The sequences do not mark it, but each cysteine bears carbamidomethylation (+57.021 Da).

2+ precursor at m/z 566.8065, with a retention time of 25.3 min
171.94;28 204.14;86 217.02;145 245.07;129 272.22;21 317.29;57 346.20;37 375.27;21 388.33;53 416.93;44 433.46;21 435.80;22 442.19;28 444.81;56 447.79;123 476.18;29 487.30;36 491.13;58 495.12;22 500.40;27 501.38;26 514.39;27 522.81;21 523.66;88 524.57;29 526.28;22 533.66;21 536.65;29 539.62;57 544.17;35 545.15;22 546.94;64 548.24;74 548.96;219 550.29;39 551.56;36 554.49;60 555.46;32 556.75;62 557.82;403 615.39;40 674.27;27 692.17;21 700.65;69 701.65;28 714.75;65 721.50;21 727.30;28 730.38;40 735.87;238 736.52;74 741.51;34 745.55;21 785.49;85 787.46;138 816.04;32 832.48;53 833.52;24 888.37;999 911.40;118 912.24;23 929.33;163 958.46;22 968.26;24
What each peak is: [(204.14, "y2"), (317.29, "y3"), (388.33, "y4"), (487.30, "y5"), (615.39, "y6"), (730.38, "y7"), (787.46, "y8"), (888.37, "y9"), (245.07, "b2"), (346.20, "b3"), (745.55, "b7"), (929.33, "b9"), (727.30, "b7-H2O"), (911.40, "b9-H2O"), (217.02, "a2"), (375.27, "a4"), (557.82, "p-H2O 2+"), (912.24, "b9-H2O M+1")]
Proposed peptide: MITGDQVAIGK, probability 0.99
Chemical formula: C48H85N13O16S
Calculated mass: 1131.5958 Da
Precursor error: +2.3 ppm
Backbone bonds with an ion: 8 of 10
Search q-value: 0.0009
Precursor neutral mass: 1131.598 Da
Order not fixed by the main ion series: M1-I2, G10-K11

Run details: The sample: organism: Thraustochytrium sp; strain: ATCC 26185; material: cells; treatment: NaCl 0 g/L. Enzymatic digestion was performed using trypsin. For these spectra the fragmentation method was CID. Fragments were measured at unit resolution, so match them within 0.5 m/z.